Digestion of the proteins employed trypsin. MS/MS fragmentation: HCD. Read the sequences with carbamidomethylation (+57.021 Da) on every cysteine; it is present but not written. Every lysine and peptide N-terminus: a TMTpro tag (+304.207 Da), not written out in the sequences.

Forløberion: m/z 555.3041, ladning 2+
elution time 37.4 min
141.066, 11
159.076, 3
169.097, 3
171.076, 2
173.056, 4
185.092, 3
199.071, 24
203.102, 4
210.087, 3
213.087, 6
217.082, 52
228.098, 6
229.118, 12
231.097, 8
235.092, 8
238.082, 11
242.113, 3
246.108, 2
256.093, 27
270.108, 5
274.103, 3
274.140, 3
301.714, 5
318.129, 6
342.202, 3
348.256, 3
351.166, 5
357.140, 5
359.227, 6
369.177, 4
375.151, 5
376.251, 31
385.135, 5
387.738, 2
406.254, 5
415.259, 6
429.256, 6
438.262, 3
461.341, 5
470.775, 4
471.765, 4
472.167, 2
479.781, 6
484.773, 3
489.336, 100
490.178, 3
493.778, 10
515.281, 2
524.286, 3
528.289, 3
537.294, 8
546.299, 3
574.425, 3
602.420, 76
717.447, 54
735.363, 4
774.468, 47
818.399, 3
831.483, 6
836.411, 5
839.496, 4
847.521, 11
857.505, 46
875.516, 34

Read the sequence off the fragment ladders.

Precursor m/z = 555.3041, charge = 2+, neutral mass = 1108.594 Da.

b series from the N-terminal end, starting value H+ (1.007):
b1 376.251: +375.244 = A with the terminal +304.21
b2 489.336: +113.085 = L/I
b3 602.420: +113.084 = L/I
b4 717.447: +115.027 = D
b5 774.468: +57.021 = G
b6 875.516: +101.048 = T
(MH+ - H2O) less the final b ion: 216.07 = perhaps D + T, or E + S (order unknown)

Combined: ALLDGT<gap 216.07>. These steps give only the mass of each gap. Leu and Ile weigh the same, so both are written L.

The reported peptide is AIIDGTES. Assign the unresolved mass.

216.07 Da is ES, whose residues add up to 216.075.
Its calculated mass is 1108.594 Da, and the precursor gives 1108.594.

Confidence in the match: confident
Ion assignments:
| m/z | ion |
|---|---|
| 235.092 | y2 +ES |
| 376.251 | b1 +A |
| 489.336 | b2 +I |
| 602.420 | b3 +I |
| 717.447 | b4 +D |
| 774.468 | b5 +G |
| 875.516 | b6 +T |
| 217.082 | y2-H2O |
| 318.129 | y3-H2O |
| 375.151 | y4-H2O |
| 490.178 | y5-H2O |
| 857.505 | b6-H2O |
| 348.256 | a1 |
| 461.341 | a2 |
| 574.425 | a3 |
| 847.521 | a6 |
| 546.299 | p-H2O 2+ |
| 141.066 | int GT-H2O |
| 159.076 | int GT |
| 173.056 | int DG |
| 203.102 | int TE-CO |
| 213.087 | int TE-H2O |
| 229.118 | int ID |
| 231.097 | int TE |
| 256.093 | int DGT-H2O |
| 274.103 | int DGT |
| 342.202 | int IID |